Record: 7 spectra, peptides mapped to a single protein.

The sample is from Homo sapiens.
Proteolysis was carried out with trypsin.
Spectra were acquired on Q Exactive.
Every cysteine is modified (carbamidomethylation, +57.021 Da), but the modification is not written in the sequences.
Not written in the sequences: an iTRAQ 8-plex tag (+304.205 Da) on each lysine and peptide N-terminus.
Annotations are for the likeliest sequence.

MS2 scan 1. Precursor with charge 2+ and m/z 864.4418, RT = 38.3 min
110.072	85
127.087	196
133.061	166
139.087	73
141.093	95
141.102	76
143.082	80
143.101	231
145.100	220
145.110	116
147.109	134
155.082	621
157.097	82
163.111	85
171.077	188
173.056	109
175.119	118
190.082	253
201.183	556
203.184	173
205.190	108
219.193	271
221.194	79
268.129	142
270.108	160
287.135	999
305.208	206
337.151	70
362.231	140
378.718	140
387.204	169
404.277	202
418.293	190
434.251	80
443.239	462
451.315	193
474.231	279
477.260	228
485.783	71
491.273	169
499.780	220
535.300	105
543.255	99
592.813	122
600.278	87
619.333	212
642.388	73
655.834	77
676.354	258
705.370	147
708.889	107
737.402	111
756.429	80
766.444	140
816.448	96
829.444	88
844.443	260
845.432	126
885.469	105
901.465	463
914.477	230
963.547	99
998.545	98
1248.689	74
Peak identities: y3 (287.135); y2 (190.082); b1 (418.293); y1 (133.061); y3-17 (270.108); b8(2+) (592.813); y2-17 (173.056); b5 (885.469); b7(2+) (535.300); b6 (998.545); imm H (110.072); b4 (756.429); b10-18(2+) (655.834); b3 (642.388)
Possible identities:
1. LSHNELADSGIPGN (confidence 0.99)

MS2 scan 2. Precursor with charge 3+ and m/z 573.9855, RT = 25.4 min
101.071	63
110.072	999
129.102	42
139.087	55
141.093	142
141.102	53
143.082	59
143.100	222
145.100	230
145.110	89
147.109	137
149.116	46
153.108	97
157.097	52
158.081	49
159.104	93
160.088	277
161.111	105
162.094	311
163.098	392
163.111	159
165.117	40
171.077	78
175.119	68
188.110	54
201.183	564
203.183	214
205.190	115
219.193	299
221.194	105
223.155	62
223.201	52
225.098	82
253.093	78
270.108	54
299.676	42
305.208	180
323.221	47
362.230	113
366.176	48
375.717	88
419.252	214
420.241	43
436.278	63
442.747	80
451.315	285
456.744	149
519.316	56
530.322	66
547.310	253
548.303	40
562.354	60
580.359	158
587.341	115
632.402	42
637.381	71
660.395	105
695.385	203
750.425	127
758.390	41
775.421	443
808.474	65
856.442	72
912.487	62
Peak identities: imm H (110.072); b4 (775.421); y1 (451.315); b2 (547.310); b1 (419.252); y3 (695.385); y2 (580.359); b5(2+) (456.744); b3 (660.395); y4 (808.474); imm Q (101.071); b5 (912.487); y2-18 (562.354); a2 (519.316); internal-IDH (366.176); a3 (632.402); b4-17 (758.390)
Possible identities:
1. NQIDHIDEK (confidence 0.99)

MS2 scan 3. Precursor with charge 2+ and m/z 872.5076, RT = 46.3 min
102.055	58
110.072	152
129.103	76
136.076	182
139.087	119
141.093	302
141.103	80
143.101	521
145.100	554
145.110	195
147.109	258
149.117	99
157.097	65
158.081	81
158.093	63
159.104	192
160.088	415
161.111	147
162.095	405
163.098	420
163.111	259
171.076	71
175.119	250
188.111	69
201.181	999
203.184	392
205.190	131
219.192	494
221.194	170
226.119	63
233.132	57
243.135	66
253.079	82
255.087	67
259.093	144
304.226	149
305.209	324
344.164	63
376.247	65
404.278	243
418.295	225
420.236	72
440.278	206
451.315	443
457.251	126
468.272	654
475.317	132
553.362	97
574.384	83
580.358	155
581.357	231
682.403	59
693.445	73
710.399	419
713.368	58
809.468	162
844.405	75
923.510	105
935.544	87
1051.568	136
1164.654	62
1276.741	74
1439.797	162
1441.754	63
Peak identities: b1 (468.272); y1 (451.315); b3 (710.399); whole tag (305.209); b2 (581.357); a1 (440.278); imm Y (136.076); b4 (809.468); y2 (580.358); b6 (1051.568); b5 (923.510); a2 (553.362); y5 (935.544); y8 (1276.741); y3 (693.445); b7 (1164.654); a3 (682.403); imm E (102.055)
Possible identities:
1. YLEVNQLEK (confidence 0.99)

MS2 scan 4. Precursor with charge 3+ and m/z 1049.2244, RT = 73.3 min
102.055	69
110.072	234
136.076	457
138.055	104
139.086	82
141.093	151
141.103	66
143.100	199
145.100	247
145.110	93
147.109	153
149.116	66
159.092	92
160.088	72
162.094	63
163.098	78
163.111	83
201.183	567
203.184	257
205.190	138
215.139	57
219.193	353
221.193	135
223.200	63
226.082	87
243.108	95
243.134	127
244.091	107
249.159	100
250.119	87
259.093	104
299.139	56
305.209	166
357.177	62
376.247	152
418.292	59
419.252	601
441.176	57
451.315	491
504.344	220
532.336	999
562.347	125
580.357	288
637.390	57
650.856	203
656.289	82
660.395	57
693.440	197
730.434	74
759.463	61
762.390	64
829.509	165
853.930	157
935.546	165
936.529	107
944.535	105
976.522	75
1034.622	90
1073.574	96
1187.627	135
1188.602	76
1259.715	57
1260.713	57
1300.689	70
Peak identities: b2 (532.336); b1 (419.252); y1 (451.315); imm Y (136.076); y2 (580.357); a2 (504.344); y3 (693.440); whole tag (305.209); b5 (829.509); y5 (935.546); b8 (1187.627); internal-LE (243.134); y2-18 (562.347); internal-EN (244.091); b6 (944.535); b7 (1073.574); internal-NQ (243.108); y6 (1034.622); internal-EN-18 (226.082); internal-PTVN(deam)EN (656.289); b4 (730.434); b9 (1300.689); imm E (102.055); internal-ENL (357.177); y8-17 M+1 (1260.713); y8-17 (1259.715); internal-NYY (441.176); internal-LE-28 (215.139)
Possible identities:
1. NIPTVN(deam)ENLENYYLEVNQLEK (confidence 0.98)

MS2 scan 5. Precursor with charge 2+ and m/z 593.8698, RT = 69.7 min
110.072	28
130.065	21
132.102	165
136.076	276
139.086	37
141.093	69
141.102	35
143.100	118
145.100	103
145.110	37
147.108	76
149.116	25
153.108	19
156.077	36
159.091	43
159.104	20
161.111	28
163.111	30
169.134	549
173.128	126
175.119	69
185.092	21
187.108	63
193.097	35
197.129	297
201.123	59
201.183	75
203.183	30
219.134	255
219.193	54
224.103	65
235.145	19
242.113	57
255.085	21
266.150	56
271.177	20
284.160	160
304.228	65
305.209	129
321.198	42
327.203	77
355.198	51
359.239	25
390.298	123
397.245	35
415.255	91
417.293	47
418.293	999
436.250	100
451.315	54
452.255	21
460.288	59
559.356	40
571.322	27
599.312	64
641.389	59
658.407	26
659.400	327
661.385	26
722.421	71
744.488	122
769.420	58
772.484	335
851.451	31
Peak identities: b1 (418.293); b5 (772.484); b4 (659.400); y2 (219.134); y1 (132.102); internal-PVS (284.160); a1 (390.298); a5 (744.488); y4 (415.255); internal-PSG-18 (224.103); y2-18 (201.123); b4-18 (641.389); internal-PSG (242.113); internal-PVS-18 (266.150); internal-PSGL (355.198); y4-18 (397.245)
Possible identities:
1. LPSGLPVSL (confidence 0.98)

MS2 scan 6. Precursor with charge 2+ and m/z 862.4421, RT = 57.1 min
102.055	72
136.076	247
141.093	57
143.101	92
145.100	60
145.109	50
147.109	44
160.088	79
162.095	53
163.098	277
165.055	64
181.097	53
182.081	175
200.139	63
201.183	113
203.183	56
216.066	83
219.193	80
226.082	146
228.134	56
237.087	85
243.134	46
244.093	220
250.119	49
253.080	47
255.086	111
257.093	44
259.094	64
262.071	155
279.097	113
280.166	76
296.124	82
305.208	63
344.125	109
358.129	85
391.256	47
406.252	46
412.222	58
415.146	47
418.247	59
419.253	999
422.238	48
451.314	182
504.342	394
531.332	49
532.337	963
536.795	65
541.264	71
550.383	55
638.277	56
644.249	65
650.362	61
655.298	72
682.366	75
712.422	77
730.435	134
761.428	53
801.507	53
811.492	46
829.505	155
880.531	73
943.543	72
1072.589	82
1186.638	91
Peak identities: b1 (419.253); b2 (532.337); a2 (504.342); imm Y (136.076); internal-NE (244.093); y1 (182.081); b5 (829.505); internal-NE-18 (226.082); b4 (730.435); y2-17 (279.097); b8 (1186.638); y2 (296.124); b7 (1072.589); b4-18 (712.422); imm E (102.055); b6 (943.543); internal-PTVNEN (655.298); internal-NL-28 (200.139); internal-NL (228.134); a5 (801.507); a1 (391.256); b5-18 (811.492); internal-LE (243.134)
Possible identities:
1. NIPTVNENLENY (confidence 0.99)

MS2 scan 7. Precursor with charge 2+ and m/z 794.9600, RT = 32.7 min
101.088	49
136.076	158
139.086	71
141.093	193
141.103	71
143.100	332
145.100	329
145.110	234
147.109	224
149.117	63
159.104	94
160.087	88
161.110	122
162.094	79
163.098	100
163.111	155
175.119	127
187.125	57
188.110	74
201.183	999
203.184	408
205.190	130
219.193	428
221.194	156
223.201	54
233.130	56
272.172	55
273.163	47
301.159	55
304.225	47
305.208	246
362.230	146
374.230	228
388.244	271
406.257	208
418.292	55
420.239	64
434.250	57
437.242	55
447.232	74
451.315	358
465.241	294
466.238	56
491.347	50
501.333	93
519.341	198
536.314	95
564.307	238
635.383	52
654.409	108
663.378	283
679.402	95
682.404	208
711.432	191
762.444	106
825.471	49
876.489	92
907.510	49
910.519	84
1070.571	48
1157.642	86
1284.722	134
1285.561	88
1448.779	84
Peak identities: y1 (451.315); whole tag (305.208); b1 (406.257); b3 (682.404); b2 (519.341); imm Y (136.076); a3 (654.409); y3 (679.402); b2-18 (501.333); b5 (910.519); a2 (491.347); y5 (907.510); y6 (1070.571)
Possible identities:
1. TLYLDNNK (confidence 0.95)

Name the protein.
Lumican (LUM, P51884).

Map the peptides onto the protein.
NQIDHIDEK (76-84), LPSGLPVSL (199-207), TLYLDNNK (209-216), LSHNELADSGIPGN (236-249), NIPTVNENLENY (268-279), NIPTVNENLENYYLEVNQLEK (268-288), YLEVNQLEK (280-288).

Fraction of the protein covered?
Covered residues: 61/338 (18%).